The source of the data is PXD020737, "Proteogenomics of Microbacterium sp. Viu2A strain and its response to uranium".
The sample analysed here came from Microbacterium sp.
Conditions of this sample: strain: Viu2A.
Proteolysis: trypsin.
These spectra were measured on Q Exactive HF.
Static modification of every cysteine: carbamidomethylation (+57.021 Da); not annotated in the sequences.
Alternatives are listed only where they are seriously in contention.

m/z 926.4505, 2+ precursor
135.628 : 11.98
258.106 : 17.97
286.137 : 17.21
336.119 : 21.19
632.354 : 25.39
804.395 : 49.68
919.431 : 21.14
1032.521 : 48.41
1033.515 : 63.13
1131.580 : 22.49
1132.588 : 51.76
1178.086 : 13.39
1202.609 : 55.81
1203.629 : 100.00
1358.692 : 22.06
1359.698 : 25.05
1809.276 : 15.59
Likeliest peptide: GYDSAGVAVIDGDGVLGMR, probability 90%
Precursor mass error: +1.7 ppm
Share of listed intensity explained: 53%
Bond coverage: 8 of 18
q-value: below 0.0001
Source protein: Glutamine--fructose-6-phosphate aminotransferase [isomerizing] (glmS, A0AAD3ZYG9)
Matched peaks: y(6) at 632.354, y(8) at 804.395, y(9) at 919.431, y(10) at 1032.521, y(11) at 1131.580, y(12) at 1202.609, y(14) at 1358.692, b(3) at 336.119, internal-IDG at 286.137, y(14) iso1 at 1359.698